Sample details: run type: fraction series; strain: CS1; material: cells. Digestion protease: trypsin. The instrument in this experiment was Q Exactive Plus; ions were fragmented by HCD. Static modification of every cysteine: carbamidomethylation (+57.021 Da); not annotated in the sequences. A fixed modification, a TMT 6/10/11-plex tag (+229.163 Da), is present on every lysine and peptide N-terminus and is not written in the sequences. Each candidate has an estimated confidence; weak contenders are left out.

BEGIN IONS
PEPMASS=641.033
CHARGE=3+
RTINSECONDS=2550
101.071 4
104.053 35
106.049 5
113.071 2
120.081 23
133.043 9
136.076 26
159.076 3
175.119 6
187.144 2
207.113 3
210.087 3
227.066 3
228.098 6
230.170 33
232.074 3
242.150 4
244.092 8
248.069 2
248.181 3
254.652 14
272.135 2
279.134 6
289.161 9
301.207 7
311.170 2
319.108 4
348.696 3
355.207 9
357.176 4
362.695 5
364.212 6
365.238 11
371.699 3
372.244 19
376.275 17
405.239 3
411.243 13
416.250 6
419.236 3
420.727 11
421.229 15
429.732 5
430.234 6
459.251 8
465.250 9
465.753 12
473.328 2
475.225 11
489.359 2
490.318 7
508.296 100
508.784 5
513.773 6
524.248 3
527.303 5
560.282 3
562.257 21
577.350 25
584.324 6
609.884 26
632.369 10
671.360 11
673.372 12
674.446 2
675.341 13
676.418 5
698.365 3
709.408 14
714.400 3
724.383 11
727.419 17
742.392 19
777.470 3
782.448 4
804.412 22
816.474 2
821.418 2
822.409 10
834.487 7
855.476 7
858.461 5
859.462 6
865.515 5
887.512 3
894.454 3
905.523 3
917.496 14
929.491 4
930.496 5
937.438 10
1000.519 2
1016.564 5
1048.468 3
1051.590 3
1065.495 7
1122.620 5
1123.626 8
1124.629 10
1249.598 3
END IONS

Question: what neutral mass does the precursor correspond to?
That works out to 1920.077 Da: (m/z − 1.00728) × 3.

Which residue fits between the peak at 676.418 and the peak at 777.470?
Gap: 101.052 | Match: threonine (T) | Residue mass: 101.048

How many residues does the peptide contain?
14 residues long.

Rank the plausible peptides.
1. QSDLMIVAGTVSNK 0.99

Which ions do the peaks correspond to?
  101.071 imm. Q
  104.053 imm. M
  230.170 whole tag
  376.275 y1
  490.318 y2
  560.282 b3
  577.350 y3
  673.372 b4
  676.418 y4
  777.470 y5
  804.412 b5
  816.474 y6-H2O
  834.487 y6
  887.512 y7-H2O
  905.523 y7
  917.496 b6
  1016.564 b7